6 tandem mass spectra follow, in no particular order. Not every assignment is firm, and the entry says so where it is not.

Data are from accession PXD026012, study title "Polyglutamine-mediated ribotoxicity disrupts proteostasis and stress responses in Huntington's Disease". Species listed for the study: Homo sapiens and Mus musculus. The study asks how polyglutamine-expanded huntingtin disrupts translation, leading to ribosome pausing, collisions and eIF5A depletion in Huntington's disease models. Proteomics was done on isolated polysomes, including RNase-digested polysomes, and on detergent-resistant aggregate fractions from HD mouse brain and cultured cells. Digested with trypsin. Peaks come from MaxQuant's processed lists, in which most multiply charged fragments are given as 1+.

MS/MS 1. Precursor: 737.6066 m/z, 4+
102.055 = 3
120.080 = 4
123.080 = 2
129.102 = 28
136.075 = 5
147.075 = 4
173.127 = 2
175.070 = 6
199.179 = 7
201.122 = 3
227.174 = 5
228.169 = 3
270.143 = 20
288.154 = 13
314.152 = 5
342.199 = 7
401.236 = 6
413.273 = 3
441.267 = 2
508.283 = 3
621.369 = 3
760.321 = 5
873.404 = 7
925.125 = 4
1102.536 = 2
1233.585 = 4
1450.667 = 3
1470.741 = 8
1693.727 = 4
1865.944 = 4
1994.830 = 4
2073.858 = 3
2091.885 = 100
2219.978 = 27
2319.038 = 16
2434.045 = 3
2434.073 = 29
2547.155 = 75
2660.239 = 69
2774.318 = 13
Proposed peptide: no peptide assigned

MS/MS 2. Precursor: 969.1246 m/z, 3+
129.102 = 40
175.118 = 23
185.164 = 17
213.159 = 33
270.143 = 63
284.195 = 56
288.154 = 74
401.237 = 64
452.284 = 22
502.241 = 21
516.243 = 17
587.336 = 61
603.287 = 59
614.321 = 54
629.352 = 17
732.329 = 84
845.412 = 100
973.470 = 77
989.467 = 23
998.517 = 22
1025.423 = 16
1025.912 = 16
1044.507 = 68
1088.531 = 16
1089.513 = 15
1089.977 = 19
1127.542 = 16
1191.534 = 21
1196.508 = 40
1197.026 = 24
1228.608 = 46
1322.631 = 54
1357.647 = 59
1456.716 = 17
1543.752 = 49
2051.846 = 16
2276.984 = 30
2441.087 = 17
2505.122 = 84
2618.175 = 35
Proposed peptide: no peptide assigned

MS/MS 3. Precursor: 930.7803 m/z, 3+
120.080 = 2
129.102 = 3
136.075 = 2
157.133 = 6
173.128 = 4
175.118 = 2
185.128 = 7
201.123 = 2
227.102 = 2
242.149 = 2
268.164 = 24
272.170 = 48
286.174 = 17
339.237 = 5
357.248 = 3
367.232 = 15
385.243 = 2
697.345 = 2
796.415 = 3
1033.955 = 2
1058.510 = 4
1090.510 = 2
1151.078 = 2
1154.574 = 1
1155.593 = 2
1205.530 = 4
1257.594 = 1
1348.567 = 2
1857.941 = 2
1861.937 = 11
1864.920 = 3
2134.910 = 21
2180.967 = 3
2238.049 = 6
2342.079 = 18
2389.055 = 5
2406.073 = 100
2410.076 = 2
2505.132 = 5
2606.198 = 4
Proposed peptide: no reliable match

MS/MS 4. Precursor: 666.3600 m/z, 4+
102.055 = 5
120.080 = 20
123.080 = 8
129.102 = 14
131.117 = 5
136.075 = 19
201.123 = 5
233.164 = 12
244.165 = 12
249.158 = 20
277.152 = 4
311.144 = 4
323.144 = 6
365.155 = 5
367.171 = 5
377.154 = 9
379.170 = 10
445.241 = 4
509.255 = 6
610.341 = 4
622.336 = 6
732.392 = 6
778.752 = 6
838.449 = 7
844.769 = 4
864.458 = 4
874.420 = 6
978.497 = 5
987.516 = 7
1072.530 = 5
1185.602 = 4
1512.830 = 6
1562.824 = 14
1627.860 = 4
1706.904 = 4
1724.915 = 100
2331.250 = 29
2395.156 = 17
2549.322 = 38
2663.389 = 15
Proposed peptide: IW(+31.99)DLEGKIIVDELKQEVISTSSK (confidence 35%); or other (confidence 65%)
Assigned peaks: 509.255: y(5)+; 622.336: y(6)+ +I; 978.497: y(9)+ +QEV; 610.341: y(11)++ +LK; 732.392: y(13)++ +DE; 1562.824: y(14)+ +V; 838.449: y(15)++ +I; 2331.250: y(21)+; 2549.322: y(22)+ +W(+31.99); 874.420: b(7)+; 987.516: b(8)+ +I; 129.102: y(1)-H2O+; 102.055: imm E

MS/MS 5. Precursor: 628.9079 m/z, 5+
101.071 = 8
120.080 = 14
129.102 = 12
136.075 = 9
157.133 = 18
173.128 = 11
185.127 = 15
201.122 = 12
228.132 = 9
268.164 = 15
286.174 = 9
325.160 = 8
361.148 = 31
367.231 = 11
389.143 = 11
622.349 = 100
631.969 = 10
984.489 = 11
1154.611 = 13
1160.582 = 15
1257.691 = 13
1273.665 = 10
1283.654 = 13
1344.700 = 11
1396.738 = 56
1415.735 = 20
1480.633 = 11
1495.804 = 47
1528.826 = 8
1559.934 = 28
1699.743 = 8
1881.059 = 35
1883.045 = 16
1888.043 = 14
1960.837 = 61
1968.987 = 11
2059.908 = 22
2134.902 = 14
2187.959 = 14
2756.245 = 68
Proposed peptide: no confident match

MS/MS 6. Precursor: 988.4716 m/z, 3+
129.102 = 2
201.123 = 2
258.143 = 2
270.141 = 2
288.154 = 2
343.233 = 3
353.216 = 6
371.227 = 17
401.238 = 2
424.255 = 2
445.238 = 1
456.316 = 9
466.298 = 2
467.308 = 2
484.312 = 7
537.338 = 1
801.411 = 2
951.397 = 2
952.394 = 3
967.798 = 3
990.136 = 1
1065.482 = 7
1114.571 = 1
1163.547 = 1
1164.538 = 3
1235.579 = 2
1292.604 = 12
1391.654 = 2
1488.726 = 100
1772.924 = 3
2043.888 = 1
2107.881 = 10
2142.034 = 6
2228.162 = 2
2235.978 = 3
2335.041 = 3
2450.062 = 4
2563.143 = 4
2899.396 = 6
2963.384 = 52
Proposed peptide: not identified